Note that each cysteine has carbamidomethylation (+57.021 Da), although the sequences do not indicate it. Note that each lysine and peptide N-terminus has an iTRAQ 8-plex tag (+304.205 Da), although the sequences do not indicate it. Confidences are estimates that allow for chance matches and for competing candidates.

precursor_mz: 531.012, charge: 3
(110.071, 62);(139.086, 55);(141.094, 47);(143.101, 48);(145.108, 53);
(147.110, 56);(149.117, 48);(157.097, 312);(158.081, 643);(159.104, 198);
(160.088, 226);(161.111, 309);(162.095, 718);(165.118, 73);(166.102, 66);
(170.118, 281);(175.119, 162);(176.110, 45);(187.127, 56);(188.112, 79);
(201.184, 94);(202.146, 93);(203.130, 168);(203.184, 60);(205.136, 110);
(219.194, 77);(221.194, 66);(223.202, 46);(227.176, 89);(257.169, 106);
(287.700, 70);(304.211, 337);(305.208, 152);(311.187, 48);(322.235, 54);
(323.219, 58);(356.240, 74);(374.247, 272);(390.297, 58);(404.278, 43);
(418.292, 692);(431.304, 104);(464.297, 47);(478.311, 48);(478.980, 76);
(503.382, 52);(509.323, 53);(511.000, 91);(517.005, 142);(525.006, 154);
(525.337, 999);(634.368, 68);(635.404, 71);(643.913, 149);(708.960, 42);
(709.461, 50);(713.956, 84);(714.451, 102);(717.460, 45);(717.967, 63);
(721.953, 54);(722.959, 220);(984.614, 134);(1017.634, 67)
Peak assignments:
* 175.119 = y1
* 287.700 = b2²⁺
* 304.211 = y2²⁺
* 390.297 = a1
* 418.292 = b1
* 509.323 = y6²⁺
* 525.006 = prec-H2O³⁺
* 525.337 = prec-NH3³⁺
* 708.960 = b7²⁺
* 709.461 = b7²⁺ iso1
* 984.614 = b6
* 1017.634 = y6
Shortlist:
#1 LRPALEKR 80%
#2 anything else 20%

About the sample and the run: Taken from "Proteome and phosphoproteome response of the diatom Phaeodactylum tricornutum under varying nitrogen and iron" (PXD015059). Sample origin: Phaeodactylum tricornutum. Conditions of this sample: material: cells. Digestion enzyme: trypsin. The mass spectrometer used for acquisition was LTQ Orbitrap Velos.